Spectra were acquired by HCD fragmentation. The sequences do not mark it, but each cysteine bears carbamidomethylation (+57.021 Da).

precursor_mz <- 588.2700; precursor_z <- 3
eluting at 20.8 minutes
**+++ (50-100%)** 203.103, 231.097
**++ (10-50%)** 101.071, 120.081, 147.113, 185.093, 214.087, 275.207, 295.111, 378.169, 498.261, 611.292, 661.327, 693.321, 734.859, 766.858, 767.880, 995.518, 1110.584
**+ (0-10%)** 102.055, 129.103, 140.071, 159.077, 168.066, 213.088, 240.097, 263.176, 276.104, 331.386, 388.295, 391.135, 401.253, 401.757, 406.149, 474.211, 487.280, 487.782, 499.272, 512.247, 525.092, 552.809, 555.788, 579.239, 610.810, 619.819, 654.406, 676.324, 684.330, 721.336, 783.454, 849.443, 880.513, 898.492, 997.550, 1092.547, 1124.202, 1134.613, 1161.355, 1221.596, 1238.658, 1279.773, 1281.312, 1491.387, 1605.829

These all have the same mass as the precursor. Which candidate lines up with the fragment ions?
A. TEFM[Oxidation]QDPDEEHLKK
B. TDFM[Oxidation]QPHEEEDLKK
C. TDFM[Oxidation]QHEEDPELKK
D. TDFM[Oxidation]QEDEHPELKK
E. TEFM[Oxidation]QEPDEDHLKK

Chosen: A (TEFM[Oxidation]QDPDEEHLKK).

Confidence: near certain
Fragment assignments:
- 101.071: imm. Q
- 102.055: imm. E
- 120.081: imm. F
- 129.103: y1-H2O+
- 147.113: y1+
- 203.103: a2+
- 213.088: b2-H2O+
- 231.097: b2+
- 263.176: y4++
- 275.207: y2+
- 276.104: internal M[Oxidation]Q
- 295.111: internal FM[Oxidation]
- 378.169: b3+
- 388.295: y3+
- 498.261: y8++
- 610.810: y10-H2O++
- 611.292: y10-NH3++
- 654.406: y5+
- 661.327: y11-CH4SO++
- 684.330: y11-H2O++
- 693.321: y11++
- 734.859: y12-CH4SO++
- 766.858: y12++
- 995.518: y8+
- 1092.547: y9-H2O+
- 1221.596: y10-NH3+